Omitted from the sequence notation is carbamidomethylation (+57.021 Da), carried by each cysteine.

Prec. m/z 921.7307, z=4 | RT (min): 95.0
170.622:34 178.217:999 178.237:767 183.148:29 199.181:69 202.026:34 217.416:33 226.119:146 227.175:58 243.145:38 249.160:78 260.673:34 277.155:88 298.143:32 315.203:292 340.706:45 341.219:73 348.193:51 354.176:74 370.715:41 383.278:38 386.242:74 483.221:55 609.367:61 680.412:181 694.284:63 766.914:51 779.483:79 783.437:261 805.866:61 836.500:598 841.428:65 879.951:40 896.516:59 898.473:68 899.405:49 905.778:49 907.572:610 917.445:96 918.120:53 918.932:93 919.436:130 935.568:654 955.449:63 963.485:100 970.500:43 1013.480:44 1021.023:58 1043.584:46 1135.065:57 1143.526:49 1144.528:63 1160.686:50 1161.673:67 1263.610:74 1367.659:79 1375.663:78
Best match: RIIPEAVGVPQQENNIMINGESHNFLPASAAAPAK
Confidence: strong, 90%
Chemical formula: C161H259N47O50S
Monoisotopic mass: 3682.8890 Da
Error: +1.3 ppm
Observed mass: 3682.894 Da
Peaks accounted for: {"b9": 935.568, "a9": 907.572, "b8": 836.500, "y3": 315.203, "y9": 783.437, "b6": 680.412, "y19^2": 963.485, "b7": 779.483, "internal PQQ": 354.176, "y4": 386.242, "y17^2": 841.428, "b5": 609.367, "y10": 896.516, "internal PQQE": 483.221, "b11": 1160.686, "y11": 1043.584, "b6^2": 340.706, "b3": 383.278}

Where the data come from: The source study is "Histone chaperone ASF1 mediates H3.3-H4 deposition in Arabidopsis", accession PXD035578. Sample from Arabidopsis thaliana. The sample: strain: Col-0; method: IP-MS, 140 min gradient, Orbitrap. The proteins had been digested by trypsin. Fragmentation | HCD.